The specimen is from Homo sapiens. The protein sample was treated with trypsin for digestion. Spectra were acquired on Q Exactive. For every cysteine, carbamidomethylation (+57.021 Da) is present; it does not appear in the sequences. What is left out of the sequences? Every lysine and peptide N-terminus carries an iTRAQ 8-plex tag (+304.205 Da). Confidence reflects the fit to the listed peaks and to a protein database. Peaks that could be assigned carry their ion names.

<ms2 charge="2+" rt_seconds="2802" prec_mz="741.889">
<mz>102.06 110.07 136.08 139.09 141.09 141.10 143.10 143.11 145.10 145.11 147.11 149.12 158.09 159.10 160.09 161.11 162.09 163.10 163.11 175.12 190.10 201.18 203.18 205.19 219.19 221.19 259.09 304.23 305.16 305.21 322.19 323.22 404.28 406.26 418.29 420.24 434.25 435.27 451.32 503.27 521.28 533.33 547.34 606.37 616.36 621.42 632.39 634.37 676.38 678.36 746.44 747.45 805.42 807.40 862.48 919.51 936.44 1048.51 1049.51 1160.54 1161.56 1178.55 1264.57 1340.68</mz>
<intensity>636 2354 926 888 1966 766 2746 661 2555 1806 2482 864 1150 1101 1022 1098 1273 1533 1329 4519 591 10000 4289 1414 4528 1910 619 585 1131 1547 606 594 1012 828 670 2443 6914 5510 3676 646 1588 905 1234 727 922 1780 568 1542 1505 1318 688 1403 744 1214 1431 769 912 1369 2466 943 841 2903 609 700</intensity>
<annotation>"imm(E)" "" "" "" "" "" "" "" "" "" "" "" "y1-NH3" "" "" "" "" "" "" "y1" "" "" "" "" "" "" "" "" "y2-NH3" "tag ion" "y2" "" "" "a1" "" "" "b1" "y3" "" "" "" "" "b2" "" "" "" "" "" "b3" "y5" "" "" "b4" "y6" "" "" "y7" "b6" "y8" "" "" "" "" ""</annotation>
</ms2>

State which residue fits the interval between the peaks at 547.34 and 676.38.
The distance between the peaks is 129.04, which fits the residue mass of glutamate (E), 129.04.

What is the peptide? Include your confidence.
ELEEQDLFR, 99%

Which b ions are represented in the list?
b1, b2, b3, b4 and b6.

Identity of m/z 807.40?
It is y6 at m/z 807.40: the last 6 residues (EQDLFR), charge 1+.